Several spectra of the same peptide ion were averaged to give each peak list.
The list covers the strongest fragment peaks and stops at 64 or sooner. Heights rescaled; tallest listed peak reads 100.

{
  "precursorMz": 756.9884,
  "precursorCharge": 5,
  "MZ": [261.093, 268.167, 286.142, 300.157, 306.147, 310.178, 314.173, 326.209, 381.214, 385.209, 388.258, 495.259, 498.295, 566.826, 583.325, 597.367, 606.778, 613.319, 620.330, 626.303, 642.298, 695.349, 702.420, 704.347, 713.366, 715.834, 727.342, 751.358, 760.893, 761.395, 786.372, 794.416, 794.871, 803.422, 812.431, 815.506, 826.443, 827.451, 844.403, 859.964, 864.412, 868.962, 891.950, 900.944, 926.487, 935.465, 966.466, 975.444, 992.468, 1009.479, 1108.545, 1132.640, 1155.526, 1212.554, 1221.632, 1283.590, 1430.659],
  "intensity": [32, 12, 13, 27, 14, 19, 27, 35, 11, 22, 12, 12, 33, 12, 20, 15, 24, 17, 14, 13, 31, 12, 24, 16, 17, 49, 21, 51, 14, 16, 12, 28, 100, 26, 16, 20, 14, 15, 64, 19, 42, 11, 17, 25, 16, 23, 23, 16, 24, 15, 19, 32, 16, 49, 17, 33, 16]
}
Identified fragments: y2+ +YK at 310.178 | y3+ +A at 381.214 | y4+ +N at 495.259 | y5+ +M at 626.303 | y6+ +T at 727.342 | y7+ +H at 864.412 | y8+ +Q at 992.468 | y9+ +Y at 1155.526 | y10+ +G at 1212.554 | y10++ at 606.778 | y11+ +A at 1283.590 | y11++ at 642.298 | y12+ +F at 1430.659 | y12++ at 715.834 | y13++ +A at 751.358 | y14++ +S at 794.871 | y15++ +V at 844.403 | y16++ +L at 900.944 | y17++ +M at 966.466 | b3+ +VVD at 314.173 | b4+ +A at 385.209 | b5+ +L at 498.295 | b6+ +V at 597.367 | b16++ at 868.962 | y8-NH3+ at 975.444 | b15-H2O++ at 803.422 | b16-H2O++ at 859.964 | internal VDA at 286.142 | internal DAL at 300.157 | internal SAF at 306.147
Peptide candidates: {"VVDALVTNFHLPESTLIMLVSAFAGYQHTMNAYK": 0.99}
Modifications: none
Elemental formula: C173H266N42O49S2
Monoisotopic mass: 3779.9055 Da
Explained intensity: 63%
Backbone bonds with an ion: 21 of 33
Protein match: S-adenosylmethionine:tRNA ribosyltransferase-isomerase (queA, P0A7F9)
Protein positions: 292-325
Taxon: Escherichia coli

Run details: Sample source (organism): Escherichia coli. Precursor fragmentation: HCD.